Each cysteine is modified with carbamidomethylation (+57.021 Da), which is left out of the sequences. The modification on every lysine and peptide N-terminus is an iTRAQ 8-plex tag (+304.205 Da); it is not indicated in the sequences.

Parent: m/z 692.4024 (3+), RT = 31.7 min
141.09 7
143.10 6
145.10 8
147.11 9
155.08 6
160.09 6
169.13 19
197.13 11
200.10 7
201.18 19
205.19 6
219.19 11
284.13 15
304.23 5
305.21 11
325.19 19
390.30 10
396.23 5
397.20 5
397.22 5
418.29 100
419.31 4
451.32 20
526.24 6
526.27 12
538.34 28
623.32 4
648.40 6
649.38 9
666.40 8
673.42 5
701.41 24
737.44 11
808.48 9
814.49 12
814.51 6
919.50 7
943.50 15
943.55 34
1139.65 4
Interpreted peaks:
451.32 y1
538.34 y2
666.40 y3
737.44 y4
808.48 y5
418.29 b1
701.41 b4
814.49 b5
943.55 b6
1139.65 b8
648.40 y3-H2O
649.38 y3-NH3
325.19 y3-NH3++
396.23 y5-NH3++
919.50 y6-NH3
390.30 a1
673.42 a4
155.08 internal PG
200.10 internal QA
397.20 internal PGEL
305.21 whole tag
Best match: LPGELEPVQAAQSK, 0.99
Modifications: only the fixed ones; Mass error: -1.4 ppm; Share of listed intensity explained: 66%; Bonds covered: 10 of 13; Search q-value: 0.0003; Protein: Eukaryotic translation initiation factor 3 subunit G (Eif3g, Q9Z1D1); Taxon: Mus musculus; Measured neutral mass: 2074.185 Da; Stretches of unproven order: P2-E4, P7-V8

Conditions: Species sampled: Mus musculus. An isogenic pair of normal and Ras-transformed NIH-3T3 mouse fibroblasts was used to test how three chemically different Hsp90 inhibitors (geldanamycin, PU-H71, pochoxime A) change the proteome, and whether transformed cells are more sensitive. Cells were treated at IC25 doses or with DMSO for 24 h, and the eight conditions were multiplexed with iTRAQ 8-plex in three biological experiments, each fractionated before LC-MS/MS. Sample details: material: cultured fibroblast cells; time: 24 h treatment; medium: DMEM with 10% fetal bovine serum; mixed in run: normal NIH-3T3 and Ras-transformed NIH-3T3 cells treated with vehicle (DMSO), geldanamycin, PU-H71 or pochoxime A. Protease for the digest: trypsin. Measurements were performed with TripleTOF 5600 as the instrument.